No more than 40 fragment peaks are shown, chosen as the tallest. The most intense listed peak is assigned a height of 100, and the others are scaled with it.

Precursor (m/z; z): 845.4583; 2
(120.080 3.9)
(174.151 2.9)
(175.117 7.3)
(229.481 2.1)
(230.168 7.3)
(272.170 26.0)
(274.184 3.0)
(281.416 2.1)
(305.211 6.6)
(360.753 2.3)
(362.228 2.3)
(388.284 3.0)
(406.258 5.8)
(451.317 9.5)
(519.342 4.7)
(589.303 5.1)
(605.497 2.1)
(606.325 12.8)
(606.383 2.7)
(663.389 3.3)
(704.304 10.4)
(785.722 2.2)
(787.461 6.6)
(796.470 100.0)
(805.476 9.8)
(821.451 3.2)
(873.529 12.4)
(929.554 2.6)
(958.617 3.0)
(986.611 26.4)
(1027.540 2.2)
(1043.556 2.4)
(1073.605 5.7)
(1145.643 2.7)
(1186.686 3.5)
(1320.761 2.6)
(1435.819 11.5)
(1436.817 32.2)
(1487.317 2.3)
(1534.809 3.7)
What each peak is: 175.12 [y1 +R] | 272.17 [y2 +P] | 704.30 [y6] | 406.26 [b1 +(tmtpro)-T] | 519.34 [b2 +I] | 663.39 [b4 +SG] | 873.53 [b6 +PL] | 986.61 [b7 +I] | 606.33 [y6-H3PO4] | 929.55 [y9-H3PO4] | 1073.61 [y11-H3PO4] | 1186.69 [y12-H3PO4] | 1320.76 [b11-H3PO4] | 958.62 [a7] | 796.47 [prec-H3PO4^2+] | 305.21 [cleaved tag]
Suggested sequence: (tmtpro)-TISGPLIPPAS(ph)PR - 0.99
PTMs: a TMTpro tag on the N-terminus and phosphorylation on S11
Error: -9.9 ppm
Explained intensity: 65%
Bond coverage: 7 of 12
Protein match: WAS/WASL-interacting protein family member 3 (WIPF3, A6NGB9)
Location: 139-151
Measured neutral mass: 1688.902 Da
Stretches of unproven order: S3-G4, P5-L6, P8-S11

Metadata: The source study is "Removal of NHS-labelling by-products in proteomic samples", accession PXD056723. The study covers Homo sapiens and Bos taurus. The proteins underwent trypsin digestion. Mass spectrometer: Orbitrap Ascend. Fragmentation method: HCD.